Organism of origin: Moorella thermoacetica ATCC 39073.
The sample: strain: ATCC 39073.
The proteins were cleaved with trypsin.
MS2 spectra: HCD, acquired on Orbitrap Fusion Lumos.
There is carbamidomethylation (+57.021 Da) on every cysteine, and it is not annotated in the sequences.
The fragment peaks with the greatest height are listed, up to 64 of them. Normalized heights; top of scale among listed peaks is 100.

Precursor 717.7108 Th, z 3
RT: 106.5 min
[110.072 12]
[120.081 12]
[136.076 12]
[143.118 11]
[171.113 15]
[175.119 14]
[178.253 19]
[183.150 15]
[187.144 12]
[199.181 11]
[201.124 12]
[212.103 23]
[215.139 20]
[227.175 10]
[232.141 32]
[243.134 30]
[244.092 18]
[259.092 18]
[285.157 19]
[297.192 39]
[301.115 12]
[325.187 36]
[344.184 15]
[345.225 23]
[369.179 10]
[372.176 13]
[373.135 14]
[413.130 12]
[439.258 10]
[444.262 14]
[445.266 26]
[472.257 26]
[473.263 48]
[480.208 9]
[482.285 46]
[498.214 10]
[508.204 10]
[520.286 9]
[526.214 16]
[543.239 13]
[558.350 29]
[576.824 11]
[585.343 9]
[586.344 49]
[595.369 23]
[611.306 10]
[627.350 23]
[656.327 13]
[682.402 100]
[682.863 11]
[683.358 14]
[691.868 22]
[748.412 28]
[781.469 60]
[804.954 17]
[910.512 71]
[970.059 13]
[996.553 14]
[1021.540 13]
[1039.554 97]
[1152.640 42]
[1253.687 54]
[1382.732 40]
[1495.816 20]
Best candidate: LGNEELLETLEEVSLHIGR
Probability correct: 90%
Molecular formula: C93H155N25O33 | Error: -5.3 ppm | Measured neutral mass: 2150.111 Da
Assignments: 175.119 is y1, 232.141 is y2, 345.225 is y3, 482.285 is y4, 595.369 is y5, 682.402 is y6, 781.469 is y7, 910.512 is y8, 1039.554 is y9, 520.286 is y9^2, 1152.640 is y10, 576.824 is y10^2, 1253.687 is y11, 627.350 is y11^2, 1382.732 is y12, 691.868 is y12^2, 1495.816 is y13, 748.412 is y13^2, 804.954 is y14^2, 171.113 is b2, 285.157 is b3, 543.239 is b5, 656.327 is b6, 1021.540 is y9-H2O, 682.863 is y12-H2O^2, 683.358 is y12-NH3^2, 526.214 is b5-NH3, 143.118 is a2, 187.144 is internal TL-CO, 199.181 is internal LL-CO, 201.124 is internal SL, 215.139 is internal TL, 227.175 is internal LL, 243.134 is internal EL, 244.092 is internal NE, 259.092 is internal EE, 301.115 is internal GNE, 344.184 is internal LET, 372.176 is internal EEL, 373.135 is internal NEE, 110.072 is imm. H